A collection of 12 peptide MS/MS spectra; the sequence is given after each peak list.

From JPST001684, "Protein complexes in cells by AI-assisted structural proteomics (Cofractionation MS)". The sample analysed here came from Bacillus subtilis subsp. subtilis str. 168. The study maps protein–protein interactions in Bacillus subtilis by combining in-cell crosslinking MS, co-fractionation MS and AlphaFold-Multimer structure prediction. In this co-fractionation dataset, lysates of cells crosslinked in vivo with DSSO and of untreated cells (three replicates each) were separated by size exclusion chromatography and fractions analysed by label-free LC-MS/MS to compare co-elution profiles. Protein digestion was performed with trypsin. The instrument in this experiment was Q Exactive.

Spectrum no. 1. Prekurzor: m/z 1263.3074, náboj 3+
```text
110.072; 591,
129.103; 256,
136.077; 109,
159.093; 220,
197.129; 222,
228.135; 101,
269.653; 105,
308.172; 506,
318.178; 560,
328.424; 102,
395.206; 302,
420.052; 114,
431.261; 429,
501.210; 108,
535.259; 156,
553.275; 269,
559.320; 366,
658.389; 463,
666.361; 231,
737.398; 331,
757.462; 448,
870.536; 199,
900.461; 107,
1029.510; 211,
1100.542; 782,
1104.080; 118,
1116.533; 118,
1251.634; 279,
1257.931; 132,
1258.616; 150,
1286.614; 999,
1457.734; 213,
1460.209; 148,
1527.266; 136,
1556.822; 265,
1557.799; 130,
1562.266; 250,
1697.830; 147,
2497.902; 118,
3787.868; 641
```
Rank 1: LGHSGTIAYEAWPVYDETKLVDDEVEIVVQLNGK, probability 99%
Calculated mass: 3786.8992 Da | Error: +0.3 ppm | Taxon: Bacillus subtilis | Measured neutral mass: 3786.900 Da | Stretches of unproven order: L1-H3, G5-T6, P13-L20, D22-E26, N32-K34
Annotated peaks: 110.07 is immonium H; 129.10 is y1-H2O; 136.08 is immonium Y; 159.09 is immonium W; 197.13 is int(PV); 228.14 is int(VQ); 308.17 is b3; 318.18 is y3; 395.21 is b4; 431.26 is y4; 535.26 is b6-H2O; 553.28 is b6; 559.32 is y5; 658.39 is y6; 666.36 is b7; 737.40 is b8; 757.46 is y7; 870.54 is y8; 900.46 is b9; 1029.51 is b10; 1100.54 is b11; 1251.63 is y22^2; 1258.62 is a12; 1286.61 is b12; 1457.73 is y13; 1556.82 is y14

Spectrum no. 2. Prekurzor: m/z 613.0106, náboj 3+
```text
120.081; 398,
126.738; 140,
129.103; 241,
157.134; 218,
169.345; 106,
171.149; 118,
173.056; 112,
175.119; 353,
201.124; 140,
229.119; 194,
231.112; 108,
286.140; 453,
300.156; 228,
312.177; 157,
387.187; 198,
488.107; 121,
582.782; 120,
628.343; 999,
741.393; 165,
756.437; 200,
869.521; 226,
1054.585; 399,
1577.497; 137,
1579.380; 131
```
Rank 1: GDLAEVVVNALKPIQDR, probability 90%
Calculated mass: 1836.0105 Da | Error: -0.3 ppm | Taxon: Bacillus subtilis | Measured neutral mass: 1836.010 Da | Stretches of unproven order: G1-D2, A4-A10, P13-D16
Annotated peaks: 173.06 is b2; 175.12 is y1; 201.12 is int(DL-CO); 229.12 is int(DL); 286.14 is b3; 300.16 is int(DLA); 628.34 is y5; 756.44 is y6; 869.52 is y7

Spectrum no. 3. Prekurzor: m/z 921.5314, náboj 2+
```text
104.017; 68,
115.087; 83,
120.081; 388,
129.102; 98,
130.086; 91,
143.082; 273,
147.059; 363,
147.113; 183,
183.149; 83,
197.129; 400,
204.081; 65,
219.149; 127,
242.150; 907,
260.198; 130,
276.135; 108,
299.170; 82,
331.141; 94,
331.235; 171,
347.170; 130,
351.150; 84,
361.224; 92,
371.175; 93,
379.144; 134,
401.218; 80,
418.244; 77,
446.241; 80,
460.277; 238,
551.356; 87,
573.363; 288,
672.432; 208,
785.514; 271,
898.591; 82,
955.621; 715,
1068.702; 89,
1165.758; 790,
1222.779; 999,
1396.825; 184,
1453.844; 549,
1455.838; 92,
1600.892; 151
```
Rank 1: AAVFGC[+71.0371]GPIGLLVIEALK, probability 90%
Taxon: Bacillus subtilis | Measured neutral mass: 1841.048 Da
Annotated peaks: 115.09 is a2; 120.08 is immonium F; 129.10 is y1-H2O; 130.09 is y1-NH3; 143.08 is b2; 147.11 is y1; 242.15 is b3; 260.20 is y2; 331.24 is y3; 379.14 is int(FGC[+71.0371]); 418.24 is a5; 446.24 is b5; 460.28 is y4; 573.36 is y5; 672.43 is y6; 785.51 is y7; 898.59 is y8; 955.62 is y9; 1068.70 is y10; 1165.76 is y11; 1222.78 is y12; 1396.83 is y13; 1453.84 is y14

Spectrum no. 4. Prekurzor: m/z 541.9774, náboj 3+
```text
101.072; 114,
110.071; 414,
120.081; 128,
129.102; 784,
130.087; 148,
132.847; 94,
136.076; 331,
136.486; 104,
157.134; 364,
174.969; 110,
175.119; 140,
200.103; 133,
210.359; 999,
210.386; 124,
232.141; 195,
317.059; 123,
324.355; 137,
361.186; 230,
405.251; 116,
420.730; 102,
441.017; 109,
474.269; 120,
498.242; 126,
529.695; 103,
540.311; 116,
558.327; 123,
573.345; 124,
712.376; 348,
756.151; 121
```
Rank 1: KQTSIIQLTIHEGR, probability 90%
Calculated mass: 1622.9104 Da | Error: -0.0 ppm | Taxon: Bacillus subtilis | Measured neutral mass: 1622.910 Da | Stretches of unproven order: K1-I5, I6-L8, T9-I10
Annotated peaks: 101.07 is immonium Q; 110.07 is immonium H; 175.12 is y1; 232.14 is y2; 361.19 is y3; 498.24 is y4; 540.31 is b5-H2O; 558.33 is b5; 712.38 is y6

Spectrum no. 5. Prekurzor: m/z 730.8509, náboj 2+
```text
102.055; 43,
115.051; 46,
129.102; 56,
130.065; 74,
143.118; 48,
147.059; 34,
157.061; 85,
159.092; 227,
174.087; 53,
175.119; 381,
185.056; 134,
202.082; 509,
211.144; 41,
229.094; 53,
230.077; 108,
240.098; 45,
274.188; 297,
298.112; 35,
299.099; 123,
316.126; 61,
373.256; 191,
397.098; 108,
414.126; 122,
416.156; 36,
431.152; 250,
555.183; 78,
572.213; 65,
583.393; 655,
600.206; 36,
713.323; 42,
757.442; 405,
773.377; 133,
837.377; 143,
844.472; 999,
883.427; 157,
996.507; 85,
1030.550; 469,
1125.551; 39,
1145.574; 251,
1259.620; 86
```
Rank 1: SNNDWSC[+71.0371]PIVVR, probability 90%
Taxon: Bacillus subtilis | Measured neutral mass: 1459.687 Da
Annotated peaks: 159.09 is immonium W; 174.09 is a2; 175.12 is y1; 185.06 is b2-NH3; 202.08 is b2; 211.14 is int(PI); 229.09 is int(NN); 230.08 is int(ND); 274.19 is y2; 298.11 is b3-H2O; 299.10 is b3-NH3; 316.13 is b3; 373.26 is y3; 414.13 is b4-NH3; 416.16 is int(NDW); 431.15 is b4; 583.39 is y5; 600.21 is b5-NH3; 757.44 is y6; 844.47 is y7; 1030.55 is y8; 1145.57 is y9; 1259.62 is y10

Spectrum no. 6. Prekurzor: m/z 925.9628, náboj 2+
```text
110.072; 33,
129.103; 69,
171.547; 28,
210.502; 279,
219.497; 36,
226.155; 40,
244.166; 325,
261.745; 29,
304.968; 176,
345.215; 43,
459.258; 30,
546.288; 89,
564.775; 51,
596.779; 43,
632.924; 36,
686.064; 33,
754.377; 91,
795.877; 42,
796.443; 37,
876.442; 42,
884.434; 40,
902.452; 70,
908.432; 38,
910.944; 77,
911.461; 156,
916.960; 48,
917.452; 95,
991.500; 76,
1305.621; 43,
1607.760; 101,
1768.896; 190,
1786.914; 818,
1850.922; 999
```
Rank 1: M(+15.99)THVLRGEDHISNTPK, probability 90%
Calculated mass: 1849.9105 Da | Error: +0.3 ppm | Taxon: Bacillus subtilis | Measured neutral mass: 1849.911 Da | Stretches of unproven order: M1-E8, P15-K16
Annotated peaks: 110.07 is immonium H; 129.10 is y1-H2O; 226.16 is y2-H2O; 244.17 is y2; 345.22 is y3; 459.26 is y4; 546.29 is y5; 596.78 is b10^2; 795.88 is b14-NH3^2; 796.44 is y7; 911.46 is y8; 916.96 is p-H2O^2; 917.45 is p-NH3^2; 991.50 is b9-CH4SO; 1305.62 is b11; 1607.76 is b14; 1850.92 is p

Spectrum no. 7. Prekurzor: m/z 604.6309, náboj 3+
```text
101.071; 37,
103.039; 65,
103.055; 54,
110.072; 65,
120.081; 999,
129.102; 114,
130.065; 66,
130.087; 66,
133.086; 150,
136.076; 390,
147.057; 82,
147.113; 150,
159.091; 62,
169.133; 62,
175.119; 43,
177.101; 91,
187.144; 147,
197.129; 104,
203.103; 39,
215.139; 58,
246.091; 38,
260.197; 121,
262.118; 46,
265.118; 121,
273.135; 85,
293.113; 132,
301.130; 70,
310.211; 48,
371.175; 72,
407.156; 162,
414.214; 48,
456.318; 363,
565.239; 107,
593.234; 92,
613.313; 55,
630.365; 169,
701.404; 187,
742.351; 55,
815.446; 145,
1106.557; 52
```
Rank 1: YENWISGFNAC[+71.0371]PVLK, probability 90%
Taxon: Bacillus subtilis | Measured neutral mass: 1810.871 Da
Annotated peaks: 120.08 is immonium F; 129.10 is y1-H2O; 130.09 is y1-NH3; 136.08 is immonium Y; 147.11 is y1; 159.09 is immonium W; 169.13 is int(PV-CO); 197.13 is int(PV); 246.09 is int(AC[+71.0371]); 260.20 is y2; 262.12 is int(FN); 265.12 is a2; 273.14 is int(NW-CO); 293.11 is b2; 301.13 is int(NW); 310.21 is int(PVL); 371.18 is int(C[+71.0371]PV); 407.16 is b3; 414.21 is int(NWI); 456.32 is y4; 565.24 is a4; 593.23 is b4; 630.37 is y5; 701.40 is y6; 815.45 is y7; 1106.56 is y10

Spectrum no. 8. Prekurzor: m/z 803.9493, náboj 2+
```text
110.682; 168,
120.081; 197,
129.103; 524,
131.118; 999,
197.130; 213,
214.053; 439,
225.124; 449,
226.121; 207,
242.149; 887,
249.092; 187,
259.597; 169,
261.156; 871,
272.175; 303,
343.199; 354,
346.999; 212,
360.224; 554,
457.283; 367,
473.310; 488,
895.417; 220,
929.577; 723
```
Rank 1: LQTM(+15.99)STPVFLIVNK, probability 90%
Calculated mass: 1605.8800 Da | Error: +2.5 ppm | Taxon: Bacillus subtilis | Measured neutral mass: 1605.884 Da | Stretches of unproven order: L1-Q2, M4-T6, P7-L10, N13-K14
Annotated peaks: 120.08 is immonium F; 129.10 is y1-H2O; 197.13 is int(PV); 225.12 is b2-NH3; 242.15 is b2; 249.09 is int(TM(+15.99)); 261.16 is y2; 343.20 is b3; 360.22 is y3; 457.28 is int(PVFL); 473.31 is y4; 929.58 is y8

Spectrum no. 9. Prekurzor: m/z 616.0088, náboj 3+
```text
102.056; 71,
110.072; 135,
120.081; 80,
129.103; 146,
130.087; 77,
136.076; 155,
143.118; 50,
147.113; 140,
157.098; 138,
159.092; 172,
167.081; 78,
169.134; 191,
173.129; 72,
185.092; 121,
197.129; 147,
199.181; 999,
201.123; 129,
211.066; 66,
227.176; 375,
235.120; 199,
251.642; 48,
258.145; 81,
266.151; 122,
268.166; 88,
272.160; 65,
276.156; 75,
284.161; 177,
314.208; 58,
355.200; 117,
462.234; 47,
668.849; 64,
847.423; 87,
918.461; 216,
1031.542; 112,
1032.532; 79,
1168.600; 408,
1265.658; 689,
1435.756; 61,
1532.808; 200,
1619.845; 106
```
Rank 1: LLSPIAPHLAEELWEK, probability 90%
Calculated mass: 1845.0036 Da | Error: +0.5 ppm | Taxon: Bacillus subtilis | Measured neutral mass: 1845.005 Da | Stretches of unproven order: I5-L13
Annotated peaks: 102.06 is immonium E; 110.07 is immonium H; 129.10 is y1-H2O; 130.09 is y1-NH3; 147.11 is y1; 159.09 is immonium W; 199.18 is a2; 227.18 is b2; 258.15 is y2-H2O; 276.16 is y2; 314.21 is b3; 462.23 is y3; 1435.76 is y12; 1532.81 is y13; 1619.85 is y14

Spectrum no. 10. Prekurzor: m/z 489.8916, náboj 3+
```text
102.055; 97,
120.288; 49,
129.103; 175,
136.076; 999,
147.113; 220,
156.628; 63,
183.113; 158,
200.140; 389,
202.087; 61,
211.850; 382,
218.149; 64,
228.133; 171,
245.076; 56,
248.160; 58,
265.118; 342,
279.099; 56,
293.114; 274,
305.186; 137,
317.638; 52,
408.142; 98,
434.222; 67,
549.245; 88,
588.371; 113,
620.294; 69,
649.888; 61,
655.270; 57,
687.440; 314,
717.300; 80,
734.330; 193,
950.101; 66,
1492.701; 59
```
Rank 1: NLYDEVNADESAK, probability 99%
Calculated mass: 1466.6525 Da | Error: +0.3 ppm | Taxon: Bacillus subtilis | Measured neutral mass: 1466.653 Da | Stretches of unproven order: N1-L2, Y3-V6
Annotated peaks: 102.06 is immonium E; 129.10 is y1-H2O; 136.08 is immonium Y; 147.11 is y1; 200.14 is a2; 218.15 is y2; 228.13 is b2; 245.08 is int(DE); 279.10 is int(YD); 305.19 is y3; 434.22 is y4; 549.25 is y5; 620.29 is y6; 717.30 is b6-NH3; 734.33 is b6

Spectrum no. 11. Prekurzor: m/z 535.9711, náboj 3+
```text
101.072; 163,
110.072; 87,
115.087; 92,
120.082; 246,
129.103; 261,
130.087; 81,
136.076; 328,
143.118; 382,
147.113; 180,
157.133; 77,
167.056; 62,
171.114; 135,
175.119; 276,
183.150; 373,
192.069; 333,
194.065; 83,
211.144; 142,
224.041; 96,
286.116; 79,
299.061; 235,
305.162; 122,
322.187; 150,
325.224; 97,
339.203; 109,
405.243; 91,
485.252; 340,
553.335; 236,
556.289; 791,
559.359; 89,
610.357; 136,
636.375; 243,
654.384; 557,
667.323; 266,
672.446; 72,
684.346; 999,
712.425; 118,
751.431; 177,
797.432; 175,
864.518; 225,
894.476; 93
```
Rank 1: KEELLVPKEHLDR, probability 90%
Calculated mass: 1604.8886 Da | Error: +1.8 ppm | Taxon: Bacillus subtilis | Measured neutral mass: 1604.891 Da | Stretches of unproven order: K1-E3, L4-V6, K8-D12
Annotated peaks: 110.07 is immonium H; 175.12 is y1; 405.24 is b7^2; 610.36 is y10^2; 712.43 is b6; 797.43 is y6; 894.48 is y7

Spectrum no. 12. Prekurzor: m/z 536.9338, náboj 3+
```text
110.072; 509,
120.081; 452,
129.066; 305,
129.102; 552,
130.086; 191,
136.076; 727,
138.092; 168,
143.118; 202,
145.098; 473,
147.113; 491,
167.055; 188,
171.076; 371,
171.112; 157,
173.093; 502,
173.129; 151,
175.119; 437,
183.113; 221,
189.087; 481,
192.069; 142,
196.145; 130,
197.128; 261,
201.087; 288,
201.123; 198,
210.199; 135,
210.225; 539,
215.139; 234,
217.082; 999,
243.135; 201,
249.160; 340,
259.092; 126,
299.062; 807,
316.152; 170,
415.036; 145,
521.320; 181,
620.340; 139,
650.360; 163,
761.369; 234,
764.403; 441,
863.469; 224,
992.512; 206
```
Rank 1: TDVTAEEVNEAFKR, probability 99%
Calculated mass: 1607.7791 Da | Error: +0.3 ppm | Taxon: Bacillus subtilis | Measured neutral mass: 1607.780 Da | Stretches of unproven order: T1-D2, T4-E6, A11-K13
Annotated peaks: 120.08 is immonium F; 175.12 is y1; 189.09 is a2; 217.08 is b2; 316.15 is b3; 521.32 is y4; 650.36 is y5; 764.40 is y6; 863.47 is y7; 992.51 is y8